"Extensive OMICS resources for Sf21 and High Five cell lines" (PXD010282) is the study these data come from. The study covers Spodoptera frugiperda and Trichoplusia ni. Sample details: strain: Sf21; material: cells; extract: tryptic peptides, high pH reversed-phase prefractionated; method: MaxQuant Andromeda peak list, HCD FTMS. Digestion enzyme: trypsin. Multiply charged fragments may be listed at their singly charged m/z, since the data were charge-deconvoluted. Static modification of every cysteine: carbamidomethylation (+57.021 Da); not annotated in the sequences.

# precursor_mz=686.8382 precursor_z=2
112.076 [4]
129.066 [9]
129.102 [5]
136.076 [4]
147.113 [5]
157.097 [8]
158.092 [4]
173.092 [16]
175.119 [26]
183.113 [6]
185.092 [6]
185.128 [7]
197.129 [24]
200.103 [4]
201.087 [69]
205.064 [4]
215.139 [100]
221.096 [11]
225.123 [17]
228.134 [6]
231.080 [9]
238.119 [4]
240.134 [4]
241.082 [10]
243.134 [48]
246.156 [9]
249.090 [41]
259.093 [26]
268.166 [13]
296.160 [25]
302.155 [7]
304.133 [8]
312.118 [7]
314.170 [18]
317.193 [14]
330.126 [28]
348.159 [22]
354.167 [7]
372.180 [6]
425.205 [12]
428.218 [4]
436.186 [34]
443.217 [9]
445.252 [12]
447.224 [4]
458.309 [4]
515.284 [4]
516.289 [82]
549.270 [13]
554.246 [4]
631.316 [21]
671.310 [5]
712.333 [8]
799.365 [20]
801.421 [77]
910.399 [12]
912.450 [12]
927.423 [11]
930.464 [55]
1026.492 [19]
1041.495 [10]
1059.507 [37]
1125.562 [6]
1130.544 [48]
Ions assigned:
175.119	y1
246.156	y2
317.193	y3
445.252	y4
516.289	y5
631.316	y6
801.421	y8
930.464	y9
1059.507	y10
1130.544	y11
243.134	b2
314.170	b3
443.217	b4
158.092	y1-NH3
671.310	y7-NH3
912.450	y9-H2O
1041.495	y10-H2O
225.123	b2-H2O
296.160	b3-H2O
425.205	b4-H2O
554.246	b5-H2O
215.139	a2
173.092	internal AE-CO
185.128	internal LA
200.103	internal AQ
201.087	internal AE
241.082	internal EE-H2O
259.093	internal EE
ID: ELAEELGDAQAAR [very high, 99%]
Calculated mass: 1371.6630 Da
Error: -0.9 ppm
Bonds covered: 10 of 12
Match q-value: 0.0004
Stretches of unproven order: E1-L2, L6-G7